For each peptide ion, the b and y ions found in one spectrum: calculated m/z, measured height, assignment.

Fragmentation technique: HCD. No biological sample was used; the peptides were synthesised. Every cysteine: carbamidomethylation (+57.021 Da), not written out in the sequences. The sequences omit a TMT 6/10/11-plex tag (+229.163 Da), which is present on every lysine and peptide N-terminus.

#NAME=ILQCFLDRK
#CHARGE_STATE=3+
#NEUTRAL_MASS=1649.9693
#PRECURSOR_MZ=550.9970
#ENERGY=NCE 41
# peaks
584.397/100(b3) 266.692/97(y2^2) 343.254/77(b1) 456.338/74(b2)
654.868/66(y8^2) 744.428/64(b4) 376.276/62(y1) 532.377/28(y2)
891.496/28(b5) 1119.607/24(b7) 598.326/17(y7^2) 1067.587/12(y6)
534.297/10(y6^2) 1308.730/10(y8) 907.556/8(y5) 1004.580/8(b6)
1195.646/8(y7) 454.282/7(y5^2) 638.358/6(b8^2) 760.488/6(y4)
380.748/4(y4^2) 324.206/3(y3^2)
END

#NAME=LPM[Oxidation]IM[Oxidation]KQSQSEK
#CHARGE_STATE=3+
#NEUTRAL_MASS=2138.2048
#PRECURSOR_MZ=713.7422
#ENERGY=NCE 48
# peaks
343.254/100(b1) 376.276/46(y1) 592.350/17(y3) 807.441/14(y5)
505.318/12(y2) 440.307/7(b2) 720.409/7(y4) 935.500/5(y6)
646.882/3(y7^2) 587.342/2(b3)
END

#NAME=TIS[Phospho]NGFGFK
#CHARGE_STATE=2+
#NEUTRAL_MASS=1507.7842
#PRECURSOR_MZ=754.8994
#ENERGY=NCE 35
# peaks
376.276/100(y1) 727.434/65(y4) 331.218/63(b1) 580.366/45(y3)
784.456/39(y5) 444.302/37(b2) 898.498/29(y6) 523.344/23(y2)
END

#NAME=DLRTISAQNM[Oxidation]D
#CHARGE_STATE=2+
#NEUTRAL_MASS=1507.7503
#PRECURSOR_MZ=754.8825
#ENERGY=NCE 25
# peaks
345.197/100(b1) 688.364/94(b10^2) 1164.568/53(y10) 614.846/44(b9^2)
395.123/34(y3) 828.514/21(b5) 1114.642/19(b8) 281.080/18(y2)
557.825/18(b8^2) 681.251/14(y6) 1228.685/14(b9) 523.182/11(y4)
986.583/11(b7) 493.795/10(b7^2) 614.382/9(b3) 458.281/8(b2)
594.219/7(y5) 915.546/5(b6)
END

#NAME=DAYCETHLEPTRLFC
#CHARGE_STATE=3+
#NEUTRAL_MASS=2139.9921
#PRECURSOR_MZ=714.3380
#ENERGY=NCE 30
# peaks
553.742/100(b7^2) 793.403/80(y6) 674.806/50(b9^2) 922.445/46(y7)
969.419/42(b6) 1035.529/37(y8) 610.284/34(b8^2) 868.371/31(b5)
179.048/27(y1) 579.298/26(b3) 586.798/23(y9^2) 739.328/14(b4)
637.322/12(y10^2) 326.117/11(y2) 345.197/11(b1) 416.234/11(b2)
1172.588/6(y9) 397.205/3(y6^2) 696.350/3(y5) 908.448/3(b13^2)
981.983/3(b14^2) 595.302/2(y4) 851.906/2(b12^2) 1106.477/2(b7)
1273.636/2(y10) 439.201/1(y3) 898.908/1(y14^2)
END

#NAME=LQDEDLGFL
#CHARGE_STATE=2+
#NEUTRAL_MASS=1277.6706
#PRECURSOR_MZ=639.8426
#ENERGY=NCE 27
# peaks
1000.515/100(b7) 830.409/48(b5) 943.493/21(b6) 279.170/17(y2)
1147.583/9(b8) 132.102/6(y1) 336.192/5(y3) 471.313/4(b2)
586.340/4(b3)
END

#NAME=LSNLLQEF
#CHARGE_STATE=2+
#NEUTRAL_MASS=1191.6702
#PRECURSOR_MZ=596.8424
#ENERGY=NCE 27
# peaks
770.497/100(b5) 657.413/98(b4) 898.556/66(b6) 166.086/25(y1)
544.329/19(b3) 295.129/14(y2) 423.187/11(y3) 1027.599/9(b7)
430.286/2(b2)
END

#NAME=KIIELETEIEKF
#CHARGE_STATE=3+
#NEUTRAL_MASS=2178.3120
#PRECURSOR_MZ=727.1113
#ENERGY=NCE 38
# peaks
471.823/100(b4^2) 592.886/56(b6^2) 652.387/38(y3) 528.365/35(b5^2)
407.302/34(b3^2) 707.932/33(b8^2) 350.760/32(b2^2) 523.344/31(y2)
643.410/25(b7^2) 765.471/24(y4) 294.218/18(b1^2) 995.561/16(y6)
894.513/12(y5) 587.428/11(b1) 942.639/10(b4) 700.512/7(b2)
764.474/7(b9^2) 1124.604/7(y7) 813.596/5(b3) 1237.688/5(y8)
828.995/4(b10^2) 1055.723/4(b5) 1184.766/4(b6) 1366.730/3(y9)
1414.856/3(b8) 1479.814/2(y10) 166.086/1(y1) 1285.813/1(b7)
END

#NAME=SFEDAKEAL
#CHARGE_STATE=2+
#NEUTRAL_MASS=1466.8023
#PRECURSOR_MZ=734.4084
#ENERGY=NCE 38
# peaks
708.340/100(b4) 633.343/65(b7^2) 760.477/61(y5) 317.202/34(b1)
668.861/30(b8^2) 568.821/24(b6^2) 593.313/24(b3) 779.377/17(b5)
875.504/17(y6) 464.271/15(b2) 689.440/15(y4) 1151.615/15(y8)
1004.546/8(y7)
END

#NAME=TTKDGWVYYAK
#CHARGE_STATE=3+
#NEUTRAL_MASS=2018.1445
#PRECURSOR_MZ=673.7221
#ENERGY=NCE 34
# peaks
452.779/100(b4^2) 623.863/75(b7^2) 574.329/67(b6^2) 610.376/58(y3)
705.395/58(b8^2) 773.440/58(y4) 447.313/42(y2) 376.276/33(y1)
331.218/17(b1) 481.290/17(b5^2) 786.927/17(b9^2) 872.508/17(y5)
1115.609/17(y7) 822.445/8(b10^2)
END

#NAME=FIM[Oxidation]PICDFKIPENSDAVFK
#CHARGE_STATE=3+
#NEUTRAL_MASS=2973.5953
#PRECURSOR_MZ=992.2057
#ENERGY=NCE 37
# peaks
377.239/100(b1) 490.323/68(b2) 523.344/60(y2) 376.276/53(y1)
693.450/46(y4) 1235.647/46(y9) 622.413/18(y3) 637.358/17(b3)
927.032/16(y12^2) 813.943/10(b9^2) 1009.552/10(y7) 1169.630/8(y16^2)
808.477/7(y5) 895.509/7(y6) 870.485/5(b10^2) 1348.731/5(y10)
1122.552/3(b7) 1138.594/3(y8) 853.498/2(y11^2) 919.011/2(b11^2)
1064.561/2(y14^2) 847.495/1(b5)
END

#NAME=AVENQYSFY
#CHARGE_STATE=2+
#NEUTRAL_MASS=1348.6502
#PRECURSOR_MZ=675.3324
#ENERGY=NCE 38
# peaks
771.420/100(b5) 400.276/80(b2) 529.318/72(b3) 643.361/57(b4)
301.207/27(b1) 329.150/25(y2) 934.483/23(b6) 182.081/20(y1)
1021.515/13(b7)
END

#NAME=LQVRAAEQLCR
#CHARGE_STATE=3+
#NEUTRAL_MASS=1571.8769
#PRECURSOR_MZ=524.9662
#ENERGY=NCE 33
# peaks
563.333/100(b8^2) 175.119/67(y1) 499.303/67(b7^2) 619.875/67(b9^2)
363.745/33(b4^2) 699.890/33(b10^2)
END